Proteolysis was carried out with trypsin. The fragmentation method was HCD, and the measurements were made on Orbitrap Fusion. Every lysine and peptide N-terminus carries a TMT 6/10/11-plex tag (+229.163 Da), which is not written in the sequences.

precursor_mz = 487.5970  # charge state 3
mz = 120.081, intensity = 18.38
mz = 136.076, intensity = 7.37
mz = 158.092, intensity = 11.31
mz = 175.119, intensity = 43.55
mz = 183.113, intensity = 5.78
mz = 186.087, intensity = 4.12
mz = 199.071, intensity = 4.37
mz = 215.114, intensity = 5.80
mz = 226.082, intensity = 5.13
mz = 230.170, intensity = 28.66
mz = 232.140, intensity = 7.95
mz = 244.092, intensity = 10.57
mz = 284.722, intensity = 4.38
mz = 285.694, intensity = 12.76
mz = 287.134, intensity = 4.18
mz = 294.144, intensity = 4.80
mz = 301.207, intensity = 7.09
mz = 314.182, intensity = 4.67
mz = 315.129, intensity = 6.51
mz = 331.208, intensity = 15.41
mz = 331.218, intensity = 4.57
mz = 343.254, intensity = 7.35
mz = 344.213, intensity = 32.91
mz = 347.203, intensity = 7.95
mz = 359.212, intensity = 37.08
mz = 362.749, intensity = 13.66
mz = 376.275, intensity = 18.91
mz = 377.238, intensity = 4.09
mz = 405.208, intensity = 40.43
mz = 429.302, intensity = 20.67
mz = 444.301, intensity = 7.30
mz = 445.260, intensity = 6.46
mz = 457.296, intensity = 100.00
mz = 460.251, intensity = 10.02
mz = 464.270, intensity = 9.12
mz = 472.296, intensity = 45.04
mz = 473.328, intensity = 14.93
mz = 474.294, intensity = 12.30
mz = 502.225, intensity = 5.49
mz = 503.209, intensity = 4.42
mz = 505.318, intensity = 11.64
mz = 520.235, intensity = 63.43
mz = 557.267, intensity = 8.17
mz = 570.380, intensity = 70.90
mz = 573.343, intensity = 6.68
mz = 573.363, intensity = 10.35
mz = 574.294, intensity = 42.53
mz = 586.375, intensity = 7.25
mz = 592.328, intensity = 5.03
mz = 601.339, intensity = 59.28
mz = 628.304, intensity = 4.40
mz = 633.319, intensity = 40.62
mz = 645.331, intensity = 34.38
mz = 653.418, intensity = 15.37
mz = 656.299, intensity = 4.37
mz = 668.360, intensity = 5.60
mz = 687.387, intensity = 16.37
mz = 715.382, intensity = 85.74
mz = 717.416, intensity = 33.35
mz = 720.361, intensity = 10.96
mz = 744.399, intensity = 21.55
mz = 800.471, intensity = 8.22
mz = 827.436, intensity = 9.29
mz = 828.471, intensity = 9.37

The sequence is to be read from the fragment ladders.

With a charge of 3+, the precursor at m/z 487.5970 amounts to 1459.769 Da as a neutral molecule.

y series, C-terminal end first, starting from the mass of water plus a proton (19.018):
y1 175.119: +156.101 = R
y3 405.208: +230.089 = a gap, perhaps E + T, or M + V
y4 520.235: +115.027 = D
y5 633.319: +113.084 = L/I
Delta mass, final y ion to intact peptide (MH+): 827.46 = unidentified residues

b series, reading in from the N-terminus, initial value a proton (1.007):
b1 359.212: +358.205 = E with the terminal +229.16
b2 472.296: +113.084 = L/I
b3 601.339: +129.043 = E
b4 715.382: +114.043 = N
b5 828.471: +113.089 = L/I

These singly charged ions give only part of the sequence: ELENLLD<gap 230.089>R. Mass does not tell L from I, so L stands for either.

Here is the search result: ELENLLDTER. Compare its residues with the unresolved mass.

TE weighs 230.090, for the gap of 230.089.
The whole peptide comes to 1459.772 Da, against 1459.769 measured.

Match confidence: 0.99
Fragment matches:
- 158.092: y1-NH3
- 175.119: y1
- 230.170: intact tag
- 287.134: y2-NH3
- 331.218: a1
- 359.212: b1
- 405.208: y3
- 444.301: a2
- 472.296: b2
- 502.225: y4-H2O
- 503.209: y4-NH3
- 520.235: y4
- 573.343: a3
- 601.339: b3
- 633.319: y5
- 687.387: a4
- 715.382: b4
- 800.471: a5
- 828.471: b5
Another precursor seems to contribute: NILM[Oxidation]VANEVGR (3+), giving y2 232.140, y3 331.208, b2 457.296, y4 460.251, b3 570.380, y5 574.294, y6 645.331, b4 717.416, y7 744.399